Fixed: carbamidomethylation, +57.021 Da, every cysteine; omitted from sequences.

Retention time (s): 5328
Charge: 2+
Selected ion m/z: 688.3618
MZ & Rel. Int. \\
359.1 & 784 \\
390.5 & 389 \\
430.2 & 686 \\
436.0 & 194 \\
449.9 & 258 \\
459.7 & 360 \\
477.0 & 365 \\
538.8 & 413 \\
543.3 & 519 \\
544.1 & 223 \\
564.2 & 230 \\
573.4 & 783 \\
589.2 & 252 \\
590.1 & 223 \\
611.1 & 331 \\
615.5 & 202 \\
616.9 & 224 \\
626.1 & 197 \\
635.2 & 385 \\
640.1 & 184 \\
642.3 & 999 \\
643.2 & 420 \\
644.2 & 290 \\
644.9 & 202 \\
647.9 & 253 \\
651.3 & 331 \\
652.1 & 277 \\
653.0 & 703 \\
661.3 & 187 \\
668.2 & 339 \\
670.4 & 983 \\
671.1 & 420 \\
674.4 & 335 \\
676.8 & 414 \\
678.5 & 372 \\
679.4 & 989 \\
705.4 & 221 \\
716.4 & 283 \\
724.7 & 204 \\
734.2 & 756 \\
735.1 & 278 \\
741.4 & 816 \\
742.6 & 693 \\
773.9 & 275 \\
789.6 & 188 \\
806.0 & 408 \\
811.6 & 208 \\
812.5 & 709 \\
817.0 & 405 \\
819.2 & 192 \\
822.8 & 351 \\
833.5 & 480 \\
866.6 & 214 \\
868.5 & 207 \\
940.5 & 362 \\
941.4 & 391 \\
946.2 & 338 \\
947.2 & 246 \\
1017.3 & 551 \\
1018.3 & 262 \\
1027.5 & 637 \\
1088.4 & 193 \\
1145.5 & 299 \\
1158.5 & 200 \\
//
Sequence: GCMSGAAVVLAALR
Estimated confidence: confident, 99%
Modified residues: only the fixed ones
Molecular formula: C57H102N18O17S2
Monoisotopic mass: 1374.7112 Da
Precursor error: -1.5 ppm
Share of listed intensity explained: 45%
Backbone bonds with an ion: 10 of 13
Stretches of unproven order: G1-C2, G5-A6, L13-R14
Labelled peaks:
mz,ion
359.1,y(3)
430.2,y(4)
436.0,b(4)
543.3,y(5)
564.2,b(6)
635.2,b(7)
642.3,y(6)
643.2,y(6) isotope
679.4,p-H2O(2+)
734.2,b(8)
735.1,b(8) isotope
741.4,y(7)
812.5,y(8)
833.5,b(9)
866.6,y(9)-NH3
940.5,y(10)
946.2,b(10)
947.2,b(10) isotope
1017.3,b(11)
1018.3,b(11) isotope
1027.5,y(11)
1088.4,b(12)
1158.5,y(12)

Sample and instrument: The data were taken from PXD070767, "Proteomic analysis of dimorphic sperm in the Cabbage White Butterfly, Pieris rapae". Derived from Pieris rapae rapae. The sample: health: wild-caught adult male. Proteolytic enzyme: trypsin. Peptides were fragmented with CID and the spectra were recorded on Orbitrap Fusion Lumos. Fragment m/z values are accurate only to about 0.5.